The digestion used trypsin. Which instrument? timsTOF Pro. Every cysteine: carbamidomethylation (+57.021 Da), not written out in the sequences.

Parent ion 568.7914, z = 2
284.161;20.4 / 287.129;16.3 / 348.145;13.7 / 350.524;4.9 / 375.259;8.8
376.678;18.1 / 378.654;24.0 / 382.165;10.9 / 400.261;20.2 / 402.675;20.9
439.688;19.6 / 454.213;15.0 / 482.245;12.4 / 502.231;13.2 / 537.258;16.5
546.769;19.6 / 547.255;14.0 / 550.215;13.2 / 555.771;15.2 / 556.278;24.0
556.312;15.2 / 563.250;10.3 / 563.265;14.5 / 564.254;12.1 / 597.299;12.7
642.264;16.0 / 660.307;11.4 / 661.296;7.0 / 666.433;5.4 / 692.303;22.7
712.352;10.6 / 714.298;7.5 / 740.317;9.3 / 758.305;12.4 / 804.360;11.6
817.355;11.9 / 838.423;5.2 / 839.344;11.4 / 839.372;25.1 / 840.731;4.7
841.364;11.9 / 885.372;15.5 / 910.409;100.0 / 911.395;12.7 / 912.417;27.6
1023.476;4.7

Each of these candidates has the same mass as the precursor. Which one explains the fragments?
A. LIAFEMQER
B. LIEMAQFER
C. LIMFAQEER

A: LIAFEMQER.

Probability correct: 0.99
Marked peaks:
y(4)+: 563.27
y(5)+: 692.30
y(6)+: 839.37
y(7)+: 910.41
b(5)-H2O+: 556.31